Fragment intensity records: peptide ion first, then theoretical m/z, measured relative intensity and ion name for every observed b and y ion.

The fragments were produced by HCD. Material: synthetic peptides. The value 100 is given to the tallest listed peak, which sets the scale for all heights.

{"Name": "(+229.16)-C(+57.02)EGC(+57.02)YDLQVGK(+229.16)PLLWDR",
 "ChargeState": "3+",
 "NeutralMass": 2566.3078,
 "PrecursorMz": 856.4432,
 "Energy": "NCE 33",
 "mz_values": [777.472, 175.119, 1014.386, 884.942, 799.446, 1197.105, 736.296, 1213.725, 519.243, 607.366, 390.201, 656.901, 476.225, 899.359, 1025.043, 1255.528, 720.930, 578.856, 1046.552, 1127.470, 576.265],
 "intensity_values": [100, 68, 63, 41, 37, 26, 17, 17, 15, 13, 12, 12, 10, 10, 10, 10, 9, 8, 8, 7, 6],
 "ann": ["y11^2", "y1", "b6", "b11^2", "y6", "b16^2", "b4", "y8", "b2", "y8^2", "b1", "y9^2", "y3", "b5", "y15^2", "b8", "y10^2", "y7^2", "b14^2", "b7", "b3"]}

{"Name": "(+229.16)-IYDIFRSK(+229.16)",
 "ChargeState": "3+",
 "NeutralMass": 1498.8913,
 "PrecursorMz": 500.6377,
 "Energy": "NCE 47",
 "mz_values": [621.345, 463.308, 343.254, 376.276, 440.284, 506.318, 734.429, 383.742, 579.329, 881.497, 497.798, 519.303, 879.561, 1157.652, 310.208],
 "intensity_values": [100, 44, 40, 21, 20, 19, 9, 3, 3, 3, 2, 2, 2, 2, 1],
 "ann": ["b3", "y2", "b1", "y1", "y5^2", "b2", "b4", "y4^2", "y7^2", "b5", "y6^2", "b6^2", "y5", "y7", "y3^2"]}

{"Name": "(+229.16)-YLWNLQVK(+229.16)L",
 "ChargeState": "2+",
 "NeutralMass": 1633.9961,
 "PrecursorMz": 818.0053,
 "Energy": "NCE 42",
 "mz_values": [393.234, 506.318, 489.360, 806.440, 919.524, 692.397, 588.428, 716.487, 1047.583, 943.614, 829.571, 1146.651, 1129.693],
 "intensity_values": [100, 51, 41, 39, 27, 22, 20, 20, 20, 11, 10, 8, 7],
 "ann": ["b1", "b2", "y2", "b4", "b5", "b3", "y3", "y4", "b6", "y6", "y5", "b7", "y7"]}

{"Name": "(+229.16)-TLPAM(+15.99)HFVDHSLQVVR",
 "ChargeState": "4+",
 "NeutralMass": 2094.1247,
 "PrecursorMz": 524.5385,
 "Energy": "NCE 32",
 "mz_values": [501.314, 612.392, 629.329, 444.302, 614.398, 701.430, 600.330, 668.860, 373.256, 465.574, 494.585, 175.119, 759.427, 448.747, 522.281, 697.858, 526.796, 419.748, 274.187, 477.262, 495.254, 953.516, 446.242, 574.966, 742.377, 838.489, 741.374, 1052.585, 331.218, 532.280, 571.815, 307.703, 777.896, 251.161, 351.219, 1199.653, 1257.650],
 "intensity_values": [100, 68, 67, 59, 59, 51, 48, 37, 33, 28, 28, 27, 25, 16, 16, 16, 15, 13, 12, 12, 11, 11, 9, 9, 9, 9, 8, 8, 7, 5, 5, 4, 4, 3, 3, 3, 3],
 "ann": ["y4", "b4", "b9^2", "b2", "y5", "y6", "y10^2", "y11^2", "y3", "b10^3", "b11^3", "y1", "b5", "b6^2", "b7^2", "b10^2", "y9^2", "y7^2", "y2", "y8^2", "y12^3", "y8", "y11^3", "b13^3", "y12^2", "y7", "b11^2", "y9", "b1", "b12^3", "b8^2", "y5^2", "y13^2", "y4^2", "y6^2", "y10", "b9"]}

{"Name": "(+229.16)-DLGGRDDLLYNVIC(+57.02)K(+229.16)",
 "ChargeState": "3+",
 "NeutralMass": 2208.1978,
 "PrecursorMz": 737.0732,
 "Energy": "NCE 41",
 "mz_values": [479.743, 731.380, 536.306, 376.276, 649.390, 345.197, 422.230, 674.359, 592.827, 933.011, 862.502, 1025.565, 1461.754, 1251.733, 958.479, 748.459, 780.915, 837.457, 458.281, 515.303, 1184.647],
 "intensity_values": [100, 86, 81, 58, 52, 32, 28, 27, 23, 18, 17, 17, 17, 15, 14, 13, 12, 10, 5, 4, 4],
 "ann": ["b7^2", "b11^2", "y2", "y1", "y3", "b1", "b6^2", "b10^2", "b9^2", "y14^2", "y5", "y6", "b11", "y8", "b7", "y4", "b12^2", "b13^2", "b2", "b3", "b9"]}

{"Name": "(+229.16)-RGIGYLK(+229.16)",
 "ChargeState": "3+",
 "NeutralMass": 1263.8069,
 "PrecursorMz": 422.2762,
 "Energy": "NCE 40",
 "mz_values": [376.276, 489.360, 307.203, 776.462, 193.639, 613.398, 709.445, 222.150, 386.271, 388.734, 443.293, 652.423, 445.276, 889.546, 556.377, 879.550],
 "intensity_values": [100, 52, 14, 12, 11, 11, 11, 10, 10, 8, 7, 7, 4, 4, 3, 3],
 "ann": ["y1", "y2", "b4^2", "b5", "b1^2", "b4", "y4", "b2^2", "b1", "b5^2", "b2", "y3", "b6^2", "b6", "b3", "y6"]}

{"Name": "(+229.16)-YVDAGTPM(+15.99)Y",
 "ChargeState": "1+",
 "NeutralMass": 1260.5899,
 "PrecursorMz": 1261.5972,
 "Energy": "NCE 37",
 "mz_values": [607.329, 393.234, 735.387, 678.366, 492.302, 836.435, 426.169, 329.117, 933.488],
 "intensity_values": [100, 50, 48, 28, 23, 20, 8, 4, 1],
 "ann": ["b3", "b1", "b5", "b4", "b2", "b6", "y3", "y2", "b7"]}